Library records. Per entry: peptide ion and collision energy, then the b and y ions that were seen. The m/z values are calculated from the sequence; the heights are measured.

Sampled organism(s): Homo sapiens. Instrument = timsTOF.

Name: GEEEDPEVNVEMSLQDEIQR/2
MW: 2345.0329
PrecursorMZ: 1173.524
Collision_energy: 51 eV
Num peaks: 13
545.304 63 y4
560.183 49 b5
660.331 100 y5
786.279 75 b7
788.390 65 y6
885.347 64 b8
988.506 39 y8
999.390 53 b9
1098.459 34 b10
1119.546 31 y9
1227.501 20 b11
1248.589 53 y10
1347.657 57 y11

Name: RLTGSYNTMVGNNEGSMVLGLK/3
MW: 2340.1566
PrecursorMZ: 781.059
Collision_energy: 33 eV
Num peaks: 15
428.262 31 b4
430.302 100 y4
447.227 100 b8++
581.300 37 y11++
659.345 57 y13++
678.357 37 b6
724.865 47 y14++
747.443 29 y7
775.389 61 y15++
792.400 32 b7
804.465 49 y8
893.448 7 b8
933.507 23 y9
1123.556 27 b10
1218.615 17 y12

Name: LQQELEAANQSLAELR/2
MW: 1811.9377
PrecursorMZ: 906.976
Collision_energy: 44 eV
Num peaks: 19
242.150 63 b2
288.203 34 y2
370.208 56 b3
417.246 41 y3
488.283 44 y4
499.251 81 b4
601.367 43 y5
612.335 100 b5
688.399 89 y6
741.378 17 b6
812.415 53 b7
816.457 43 y7
883.452 31 b8
930.500 31 y8
1001.537 37 y9
1072.575 62 y10
1125.553 20 b10
1201.617 41 y11
1314.701 48 y12